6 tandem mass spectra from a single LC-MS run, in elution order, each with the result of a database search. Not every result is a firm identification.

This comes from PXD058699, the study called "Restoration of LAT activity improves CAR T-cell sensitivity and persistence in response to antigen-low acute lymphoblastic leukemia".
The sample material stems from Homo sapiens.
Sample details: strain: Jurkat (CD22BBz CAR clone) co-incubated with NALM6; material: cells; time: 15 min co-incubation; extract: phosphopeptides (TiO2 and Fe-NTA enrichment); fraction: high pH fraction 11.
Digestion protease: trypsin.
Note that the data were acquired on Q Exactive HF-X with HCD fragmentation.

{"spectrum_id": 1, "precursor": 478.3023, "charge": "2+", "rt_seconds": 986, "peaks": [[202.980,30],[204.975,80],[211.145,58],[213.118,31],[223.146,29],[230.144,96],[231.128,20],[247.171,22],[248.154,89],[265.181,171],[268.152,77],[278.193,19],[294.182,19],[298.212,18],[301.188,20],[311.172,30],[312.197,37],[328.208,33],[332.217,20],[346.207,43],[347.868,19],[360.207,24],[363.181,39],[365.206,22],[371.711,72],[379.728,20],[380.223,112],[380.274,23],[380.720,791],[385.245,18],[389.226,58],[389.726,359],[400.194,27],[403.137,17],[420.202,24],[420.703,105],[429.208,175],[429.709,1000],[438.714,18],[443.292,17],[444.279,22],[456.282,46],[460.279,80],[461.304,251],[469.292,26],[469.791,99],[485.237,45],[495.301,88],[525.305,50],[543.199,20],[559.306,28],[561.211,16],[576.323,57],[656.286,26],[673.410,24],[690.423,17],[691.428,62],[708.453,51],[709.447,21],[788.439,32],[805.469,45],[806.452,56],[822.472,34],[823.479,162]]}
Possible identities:
* K[Label:2H(4)]DK[Label:2H(4)]DPVNK[Label:2H(4)]	very strong, 99%
Chemical formula: C40H58[2H]12N12O14
Backbone bonds with an ion: 6 of 7
From protein: Small ribosomal subunit protein eS25 (RPS25, P62851)
Protein positions: 18-25
Peak labels: b2-H2O 230.144, b2-NH3 231.128, y2-H2O 247.171, b2 248.154, y2 265.181, internal PVN 311.172, internal DK[Label:2H(4)]D 363.181, b3 380.274, y4-H2O 443.292, y4-NH3 444.279, y4 461.304, precursor-H2O++ 469.292, precursor-NH3++ 469.791, b4 495.301, y5-NH3 559.306, y5 576.323, b6-H2O 673.410, b6 691.428, y6 708.453, b7-NH3 788.439, b7 805.469, y7-NH3 806.452, y7 823.479

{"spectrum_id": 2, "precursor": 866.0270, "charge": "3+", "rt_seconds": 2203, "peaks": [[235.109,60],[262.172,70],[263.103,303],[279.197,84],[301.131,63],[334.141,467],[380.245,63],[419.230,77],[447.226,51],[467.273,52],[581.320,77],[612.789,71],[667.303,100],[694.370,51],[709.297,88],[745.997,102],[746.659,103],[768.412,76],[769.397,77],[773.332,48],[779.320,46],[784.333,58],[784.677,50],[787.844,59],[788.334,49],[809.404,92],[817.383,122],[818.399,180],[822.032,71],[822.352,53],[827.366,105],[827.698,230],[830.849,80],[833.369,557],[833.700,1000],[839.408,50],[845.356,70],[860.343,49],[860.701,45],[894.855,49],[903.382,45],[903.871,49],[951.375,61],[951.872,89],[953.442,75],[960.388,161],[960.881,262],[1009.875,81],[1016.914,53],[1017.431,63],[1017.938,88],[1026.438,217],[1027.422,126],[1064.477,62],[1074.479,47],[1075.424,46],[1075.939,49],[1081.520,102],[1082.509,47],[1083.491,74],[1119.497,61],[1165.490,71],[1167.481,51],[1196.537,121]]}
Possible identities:
* FDALK[Label:2H(4)]DDDS[Phospho]GDHDQNEENSTQK[Label:2H(4)]	very strong, 99%
Chemical formula: C100H143[2H]8N30O49P
Backbone bonds with an ion: 14 of 21
From protein: Eukaryotic translation initiation factor 4E type 2 (EIF4E2, O60573)
Protein positions: 5-26
Peak labels: a2 235.109, y2-NH3 262.172, b2 263.103, y2 279.197, b3 334.141, y3 380.245, a4 419.230, b4 447.226, y4 467.273, y5 581.320, y11++ 667.303, b6 694.370, b13-H3PO4++ 709.297, b14-H3PO4++ 773.332, y14-H3PO4++ 787.844, b7 809.404, precursor-H3PO4+++ 833.369, precursor-H3PO4+++ M+1 833.700, y7 839.408, y15-H3PO4++ 845.356, precursor-NH3+++ 860.343, y8 953.442, y17-H3PO4++ 960.388, y17-H3PO4++ M+1 960.881, y18-H3PO4++ 1026.438, y9-NH3 1064.477, y18++ 1075.424, y9 1081.520, b11-H3PO4 1165.490, y20++ 1167.481, y10 1196.537

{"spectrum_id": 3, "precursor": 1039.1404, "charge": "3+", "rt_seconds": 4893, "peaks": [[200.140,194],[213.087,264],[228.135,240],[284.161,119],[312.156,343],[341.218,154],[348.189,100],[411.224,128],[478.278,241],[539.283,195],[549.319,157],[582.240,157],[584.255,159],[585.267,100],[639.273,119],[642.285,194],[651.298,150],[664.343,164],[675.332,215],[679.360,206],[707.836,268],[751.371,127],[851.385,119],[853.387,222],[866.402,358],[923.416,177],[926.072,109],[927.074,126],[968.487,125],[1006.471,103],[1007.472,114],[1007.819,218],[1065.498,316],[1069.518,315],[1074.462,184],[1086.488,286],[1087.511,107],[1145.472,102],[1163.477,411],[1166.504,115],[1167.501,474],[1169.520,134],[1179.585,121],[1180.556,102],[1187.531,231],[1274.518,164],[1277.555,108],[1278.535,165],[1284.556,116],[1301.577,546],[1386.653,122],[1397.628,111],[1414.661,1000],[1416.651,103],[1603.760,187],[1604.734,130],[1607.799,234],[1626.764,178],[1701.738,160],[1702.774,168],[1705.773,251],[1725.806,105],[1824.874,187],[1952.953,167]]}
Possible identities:
* NLLHADSN[Deamidated]GYTNLPDVVQPSHS[Phospho]PTENSK	strong, 90%
Chemical formula: C129H200N37O51P
Backbone bonds with an ion: 18 of 27
From protein: Misshapen-like kinase 1 (MINK1, Q8N4C8)
Protein positions: 897-924
Peak labels: a2 200.140, internal PD 213.087, b2 228.135, internal PDV 312.156, b3 341.218, y3 348.189, internal PDVV 411.224, b4 478.278, internal PDVVQ 539.283, b5 549.319, y10++ 582.240, b11-H2O++ 585.267, b12-H2O++ 642.285, b12++ 651.298, b6 664.343, y6 675.332, b13++ 707.836, b7 751.371, y15++ 851.385, b8 866.402, b9 923.416, precursor-H3PO4+++ 1006.471, y10-H3PO4 1065.498, b10 1086.488, y10-H2O 1145.472, y10 1163.477, b11-H2O 1169.520, b11 1187.531, y11-NH3 1274.518, b12-NH3 1284.556, b12 1301.577, b13-NH3 1397.628, b13 1414.661, y15-H3PO4 1603.760, b15 1626.764, y15 1701.738, b16 1725.806, b17 1824.874, b18 1952.953

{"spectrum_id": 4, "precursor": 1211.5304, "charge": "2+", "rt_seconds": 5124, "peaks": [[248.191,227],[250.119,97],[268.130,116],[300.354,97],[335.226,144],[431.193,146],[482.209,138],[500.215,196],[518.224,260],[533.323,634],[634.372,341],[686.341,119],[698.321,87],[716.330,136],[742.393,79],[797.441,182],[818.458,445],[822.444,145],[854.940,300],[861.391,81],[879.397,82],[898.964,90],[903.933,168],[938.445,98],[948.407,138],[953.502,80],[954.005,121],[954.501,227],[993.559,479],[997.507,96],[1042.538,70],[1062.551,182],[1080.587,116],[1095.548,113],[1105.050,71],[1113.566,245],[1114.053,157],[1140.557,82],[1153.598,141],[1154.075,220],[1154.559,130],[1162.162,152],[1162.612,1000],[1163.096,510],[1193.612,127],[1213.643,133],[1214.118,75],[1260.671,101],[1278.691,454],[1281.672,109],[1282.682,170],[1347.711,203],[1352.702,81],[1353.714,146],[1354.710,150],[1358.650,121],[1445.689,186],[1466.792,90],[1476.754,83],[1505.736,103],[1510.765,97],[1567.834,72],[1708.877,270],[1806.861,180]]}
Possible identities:
* YS[Phospho]PTSPTYS[Phospho]PTSPVYTPTSPK[Label:2H(4)]	moderate, 65%
* YSPTS[Phospho]PTYS[Phospho]PTSPVYTPTSPK[Label:2H(4)]	very weak, 30%
From protein: DNA-directed RNA polymerase II subunit RPB1 (POLR2A, P24928)
Protein positions: 1888-1908
Peak labels for the leading candidate: y2 248.191, y3 335.226, b4-H3PO4 431.193, b5-H3PO4 518.224, y5 533.323, y6 634.372, b7-H3PO4 716.330, y7 797.441, y16-H3PO4++ 854.940, b8-H3PO4 879.397, y16++ 903.933, y17-H2O++ 938.445, y9 993.559, y19-H3PO4++ 997.507, y10 1080.587, y12-H2O 1260.671, y12 1278.691, y13-H3PO4 1347.711, y13 1445.689, y14-H3PO4 1510.765, y16-H3PO4 1708.877, y16 1806.861

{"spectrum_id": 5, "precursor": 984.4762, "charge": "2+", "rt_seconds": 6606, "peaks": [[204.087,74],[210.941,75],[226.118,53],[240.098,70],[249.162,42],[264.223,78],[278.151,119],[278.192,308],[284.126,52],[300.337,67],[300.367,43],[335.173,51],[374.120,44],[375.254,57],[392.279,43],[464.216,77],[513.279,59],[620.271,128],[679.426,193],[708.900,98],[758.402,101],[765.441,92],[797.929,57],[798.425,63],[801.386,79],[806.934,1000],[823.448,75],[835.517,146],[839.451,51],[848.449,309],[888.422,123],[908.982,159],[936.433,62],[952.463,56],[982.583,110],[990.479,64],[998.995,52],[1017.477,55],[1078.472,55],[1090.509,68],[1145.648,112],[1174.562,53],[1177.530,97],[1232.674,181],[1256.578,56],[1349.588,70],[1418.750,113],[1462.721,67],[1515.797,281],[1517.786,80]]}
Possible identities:
* SST[Phospho]PPGESYFGVSSLQLK[Label:2H(4)]	moderate, 70%
* S[Phospho]STPPGESYFGVSSLQLK[Label:2H(4)]	very weak, 15%
* SS[Phospho]TPPGESYFGVSSLQLK[Label:2H(4)]	very weak, 10%
From protein: Serine/arginine repetitive matrix protein 2 (SRRM2, Q9UQ35)
Protein positions: 1041-1058
Peak labels for the leading candidate: y2 264.223, internal PGE 284.126, y3-NH3 375.254, y3 392.279, y6 679.426, y14++ 758.402, y15-H2O++ 797.929, y15-H2O++ M+1 798.425, y15++ 806.934, y8 835.517, y16-H3PO4++ 848.449, y16-H2O++ 888.422, y9 982.583, y10 1145.648, y11 1232.674, y13 1418.750, y14 1515.797

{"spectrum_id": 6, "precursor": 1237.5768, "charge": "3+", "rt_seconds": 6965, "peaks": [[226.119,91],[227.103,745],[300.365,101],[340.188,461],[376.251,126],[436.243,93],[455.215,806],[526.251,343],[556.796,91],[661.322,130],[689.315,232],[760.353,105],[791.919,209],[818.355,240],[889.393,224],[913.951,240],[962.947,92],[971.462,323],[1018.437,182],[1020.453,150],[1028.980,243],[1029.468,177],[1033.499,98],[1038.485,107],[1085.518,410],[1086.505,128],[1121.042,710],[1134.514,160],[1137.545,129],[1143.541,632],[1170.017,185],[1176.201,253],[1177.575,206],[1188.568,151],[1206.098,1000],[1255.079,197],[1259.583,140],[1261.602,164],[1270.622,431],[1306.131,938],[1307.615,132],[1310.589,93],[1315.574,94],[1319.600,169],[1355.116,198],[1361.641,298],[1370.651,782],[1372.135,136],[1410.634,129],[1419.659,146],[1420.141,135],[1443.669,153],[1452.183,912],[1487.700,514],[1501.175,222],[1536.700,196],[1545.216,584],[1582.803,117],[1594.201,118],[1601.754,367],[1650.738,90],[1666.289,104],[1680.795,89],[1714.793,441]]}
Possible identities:
* AIPELDAYEAEGLALDDEDVEELTAS[Phospho]QR[Label:13C(6)]EAAER[Label:13C(6)]	moderate, 65%
* AIPELDAYEAEGLALDDEDVEELT[Phospho]ASQR[Label:13C(6)]EAAER[Label:13C(6)]	very weak, 30%
From protein: DNA replication licensing factor MCM2 (MCM2, P49736)
Protein positions: 83-115
Peak labels for the leading candidate: internal PE 227.103, internal IPE 340.188, y7++ 436.243, internal PELD 455.215, internal PELDA 526.251, y10-H3PO4++ 556.796, internal PELDAY 689.315, y14-H3PO4++ 791.919, y16-H3PO4++ 913.951, y16++ 962.947, y17-H3PO4++ 971.462, y17++ 1020.453, y18-H3PO4++ 1028.980, y8 1038.485, y19-H3PO4++ 1085.518, y20-H3PO4++ 1121.042, y19++ 1134.514, y20++ 1170.017, y31+++ 1176.201, y21-H3PO4++ 1177.575, y22-H3PO4++ 1206.098, y22++ 1255.079, b12 1259.583, y23-H3PO4++ 1270.622, y24-H3PO4++ 1306.131, y23-H2O++ 1310.589, y23++ 1319.600, y24++ 1355.116, y25-H3PO4++ 1370.651, y25-H2O++ 1410.634, y25++ 1419.659, y26-H3PO4++ 1452.183, y27-H3PO4++ 1487.700, y26++ 1501.175, y27++ 1536.700, y28-H3PO4++ 1545.216, y14-H3PO4 1582.803, y28++ 1594.201, y29-H3PO4++ 1601.754, y29++ 1650.738, y30-H3PO4++ 1666.289, y14 1680.795, y31-H3PO4++ 1714.793